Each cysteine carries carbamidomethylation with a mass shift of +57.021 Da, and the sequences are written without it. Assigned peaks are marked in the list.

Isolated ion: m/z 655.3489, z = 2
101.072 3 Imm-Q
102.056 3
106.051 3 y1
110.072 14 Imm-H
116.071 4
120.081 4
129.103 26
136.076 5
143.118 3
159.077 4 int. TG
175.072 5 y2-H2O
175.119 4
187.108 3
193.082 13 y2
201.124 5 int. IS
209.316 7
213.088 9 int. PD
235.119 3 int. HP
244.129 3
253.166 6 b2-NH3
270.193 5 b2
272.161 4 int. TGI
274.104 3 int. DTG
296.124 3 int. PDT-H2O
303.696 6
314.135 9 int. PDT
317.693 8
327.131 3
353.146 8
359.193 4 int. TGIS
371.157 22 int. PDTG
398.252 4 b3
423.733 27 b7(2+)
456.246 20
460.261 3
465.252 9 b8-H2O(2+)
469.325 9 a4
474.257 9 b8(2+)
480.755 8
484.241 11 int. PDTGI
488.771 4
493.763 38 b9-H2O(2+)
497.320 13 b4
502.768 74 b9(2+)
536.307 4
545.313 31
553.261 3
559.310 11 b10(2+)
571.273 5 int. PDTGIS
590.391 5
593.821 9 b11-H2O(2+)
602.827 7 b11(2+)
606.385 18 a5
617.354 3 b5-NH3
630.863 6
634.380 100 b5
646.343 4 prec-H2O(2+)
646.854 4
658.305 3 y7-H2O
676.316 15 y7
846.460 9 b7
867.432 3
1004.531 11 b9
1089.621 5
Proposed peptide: LRQVHPDTGISS, firm, 99%
Chemical formula: C55H92N18O19
Calculated mass: 1308.6786 Da
Mass error: +3.5 ppm
Explained intensity: 73%
Cleavages seen: 9 of 11
Observed mass: 1308.683 Da
Specificity: one end was not made by the enzyme

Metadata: Sample species: Macrostomum lignano. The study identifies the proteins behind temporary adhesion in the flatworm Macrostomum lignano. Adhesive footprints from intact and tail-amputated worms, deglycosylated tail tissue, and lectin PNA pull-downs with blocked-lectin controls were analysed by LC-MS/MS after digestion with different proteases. The protease here was Lys-N. How were the spectra acquired? On Q Exactive, using HCD.